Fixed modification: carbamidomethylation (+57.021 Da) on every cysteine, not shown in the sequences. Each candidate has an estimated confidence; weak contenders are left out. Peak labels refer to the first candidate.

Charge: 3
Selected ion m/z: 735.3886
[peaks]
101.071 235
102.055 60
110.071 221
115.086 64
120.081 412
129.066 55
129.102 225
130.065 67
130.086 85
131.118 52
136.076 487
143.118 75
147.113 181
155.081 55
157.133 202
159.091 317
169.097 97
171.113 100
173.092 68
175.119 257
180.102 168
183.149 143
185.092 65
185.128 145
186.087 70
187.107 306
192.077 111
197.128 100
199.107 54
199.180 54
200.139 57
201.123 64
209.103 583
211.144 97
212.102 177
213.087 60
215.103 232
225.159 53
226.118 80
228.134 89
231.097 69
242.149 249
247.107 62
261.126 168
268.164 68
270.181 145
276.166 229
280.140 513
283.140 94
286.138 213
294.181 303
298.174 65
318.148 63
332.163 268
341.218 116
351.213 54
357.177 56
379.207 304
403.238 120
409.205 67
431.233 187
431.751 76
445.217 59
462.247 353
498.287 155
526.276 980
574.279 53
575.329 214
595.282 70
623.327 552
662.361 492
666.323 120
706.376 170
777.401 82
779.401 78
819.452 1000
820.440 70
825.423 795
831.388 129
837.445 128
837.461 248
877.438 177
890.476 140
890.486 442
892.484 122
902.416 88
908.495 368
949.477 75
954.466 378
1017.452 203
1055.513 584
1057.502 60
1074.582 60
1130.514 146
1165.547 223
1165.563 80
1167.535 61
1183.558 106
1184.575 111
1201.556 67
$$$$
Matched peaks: 101.071 Imm-Q | 102.055 Imm-E | 110.071 Imm-H | 120.081 Imm-F | 136.076 Imm-Y | 143.118 AV-CO internal | 155.081 TA-H2O internal | 157.133 AL-CO internal | 159.091 Imm-W | 171.113 AV internal | 173.092 TA internal | 175.119 y_1 | 183.149 PI-CO internal | 185.128 AL internal | 201.123 SL internal | 209.103 b_2 | 211.144 PI internal | 213.087 TE-H2O internal | 231.097 TE internal | 242.149 LQ internal | 276.166 y_2 | 280.140 b_3 | 351.213 a_4 | 379.207 b_4 | 445.217 y_3-NH3 | 462.247 y_3 | 526.276 b_5 | 575.329 y_4 | 623.327 b_6 | 662.361 y_5 | 819.452 b_8-H2O | 825.423 y_6 | 837.461 b_8 | 890.486 b_9-H2O | 908.495 b_9 | 954.466 y_7 | 1055.513 y_8 | 1165.563 y_9-H2O
Sequence: AHAVFPITALQTEYSLWTR, 0.99
Modified residues: none; Chemical formula: C103H154N26O28; Precursor error: +0.6 ppm; Intensity explained: 62%; Bond coverage: 15 of 18; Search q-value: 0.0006; Precursor neutral mass: 2203.144 Da; Order not shown by the fragments: A1-H2, I7-T8, L10-Q11

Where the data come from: Digest: trypsin. Data acquired on Q Exactive. These are deconvoluted peaks, so an ion of higher charge, the precursor included, can appear at its 1+ m/z.